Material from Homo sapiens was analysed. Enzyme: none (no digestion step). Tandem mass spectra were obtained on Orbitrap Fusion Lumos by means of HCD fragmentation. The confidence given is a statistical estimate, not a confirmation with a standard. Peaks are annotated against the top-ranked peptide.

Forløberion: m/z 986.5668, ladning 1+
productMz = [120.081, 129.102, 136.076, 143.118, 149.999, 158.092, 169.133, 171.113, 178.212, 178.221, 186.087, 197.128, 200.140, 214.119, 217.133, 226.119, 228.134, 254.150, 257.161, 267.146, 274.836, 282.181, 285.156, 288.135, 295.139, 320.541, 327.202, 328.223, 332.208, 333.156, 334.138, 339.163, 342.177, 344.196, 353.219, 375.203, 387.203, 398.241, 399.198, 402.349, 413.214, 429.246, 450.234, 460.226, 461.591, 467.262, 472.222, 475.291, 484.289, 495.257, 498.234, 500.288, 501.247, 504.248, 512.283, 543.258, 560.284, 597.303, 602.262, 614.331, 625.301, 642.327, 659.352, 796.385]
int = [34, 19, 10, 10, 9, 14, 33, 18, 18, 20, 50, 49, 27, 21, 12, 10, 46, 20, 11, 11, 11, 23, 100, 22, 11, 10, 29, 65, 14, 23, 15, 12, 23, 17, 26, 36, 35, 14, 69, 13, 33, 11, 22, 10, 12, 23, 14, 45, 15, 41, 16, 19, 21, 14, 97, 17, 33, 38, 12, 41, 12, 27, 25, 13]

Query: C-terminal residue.
Leucine or isoleucine [L/I].

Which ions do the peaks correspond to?
b3 285.156, b5 512.283, b4 399.198, y3 328.223, b2 186.087, y4 475.291, b5-NH3 495.257, int NLF 375.203, immonium F 120.081, int VNL 327.202, b6-NH3 642.327, b6 659.352, int FPV 344.196, a5 484.289, a2 158.092, int AVNL 398.241, a3 257.161

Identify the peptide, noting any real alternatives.
* NAVNLFPVL - almost certain

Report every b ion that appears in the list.
b2, b3, b4, b5 and b6.